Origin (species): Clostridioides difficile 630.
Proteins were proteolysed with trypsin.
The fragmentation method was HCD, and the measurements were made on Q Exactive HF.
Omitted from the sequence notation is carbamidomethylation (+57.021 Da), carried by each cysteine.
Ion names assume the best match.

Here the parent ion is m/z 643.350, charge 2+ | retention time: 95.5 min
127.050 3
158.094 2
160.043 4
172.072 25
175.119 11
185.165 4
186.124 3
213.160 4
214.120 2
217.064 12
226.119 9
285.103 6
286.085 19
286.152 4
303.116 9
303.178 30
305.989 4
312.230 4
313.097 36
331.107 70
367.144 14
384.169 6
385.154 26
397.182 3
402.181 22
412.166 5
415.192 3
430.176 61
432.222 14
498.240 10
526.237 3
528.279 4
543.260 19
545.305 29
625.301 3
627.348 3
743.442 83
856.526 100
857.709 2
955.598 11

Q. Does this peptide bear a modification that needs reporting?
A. Yes, namely formylation on the N-terminus.

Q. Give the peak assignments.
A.
175.119  y1 +R
303.178  y2 +Q
432.222  y3 +E
545.305  y4 +I
743.442  y6 +VV
856.526  y7 +L
955.598  y8 +V
160.043  b1 +(+27.99)-M
217.064  b2 +G
331.107  b3 +N
430.176  b4 +V
543.260  b5 +L
158.094  y1-NH3
286.152  y2-NH3
415.192  y3-NH3
528.279  y4-NH3
627.348  y5-NH3
313.097  b3-H2O
412.166  b4-H2O
526.237  b5-NH3
625.301  b6-NH3
402.181  a4
172.072  int(GN)
185.165  int(VL-CO)
186.124  int(NV-CO)
213.160  int(VL)
214.120  int(NV)
312.230  int(VLV)

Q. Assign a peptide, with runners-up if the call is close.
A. (+27.99)-MGNVLVVIEQR 0.85; or something unlisted 0.15

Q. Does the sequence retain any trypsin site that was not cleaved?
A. The peptide contains none.

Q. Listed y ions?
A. y1, y2, y3, y4, y6, y7 and y8.

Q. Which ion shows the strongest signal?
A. The peak at m/z 856.526 belongs to y7, i.e. the last 7 residues (LVVIEQR), charge 1+.

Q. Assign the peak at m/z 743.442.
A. The ion y6 accounts for m/z 743.442: the last 6 residues (VVIEQR), charge 1+.